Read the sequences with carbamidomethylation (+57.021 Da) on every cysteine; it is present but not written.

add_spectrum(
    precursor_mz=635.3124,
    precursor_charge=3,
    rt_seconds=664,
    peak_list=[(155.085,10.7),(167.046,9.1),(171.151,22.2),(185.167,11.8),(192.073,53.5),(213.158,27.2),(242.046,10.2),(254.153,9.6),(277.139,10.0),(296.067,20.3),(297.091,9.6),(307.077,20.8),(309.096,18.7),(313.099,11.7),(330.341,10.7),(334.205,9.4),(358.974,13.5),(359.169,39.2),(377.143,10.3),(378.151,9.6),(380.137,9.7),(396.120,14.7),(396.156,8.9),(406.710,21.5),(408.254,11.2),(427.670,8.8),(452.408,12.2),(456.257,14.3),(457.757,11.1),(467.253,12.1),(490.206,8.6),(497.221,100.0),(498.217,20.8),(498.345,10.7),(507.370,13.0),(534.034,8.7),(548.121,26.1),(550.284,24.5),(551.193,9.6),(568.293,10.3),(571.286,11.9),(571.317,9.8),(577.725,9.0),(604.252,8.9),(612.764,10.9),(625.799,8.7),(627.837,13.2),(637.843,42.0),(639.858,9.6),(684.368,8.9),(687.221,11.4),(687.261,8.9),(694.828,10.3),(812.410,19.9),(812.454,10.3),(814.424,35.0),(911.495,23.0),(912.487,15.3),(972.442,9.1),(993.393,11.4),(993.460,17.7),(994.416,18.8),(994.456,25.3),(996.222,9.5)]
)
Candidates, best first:
1. RGEEVLQVPM[+15.9949]SSTSPDR (80%)
Fragment matches:
ion	m/z
y9^2	497.221
b5	571.286
b6	684.368
b7	812.410
b7^2	406.710
b8	911.495
b8^2	456.257
b5-18^2	277.139

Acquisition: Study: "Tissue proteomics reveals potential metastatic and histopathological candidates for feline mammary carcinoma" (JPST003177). The sample: organism: Felis catus; health: feline mammary carcinoma. The digestion used trypsin.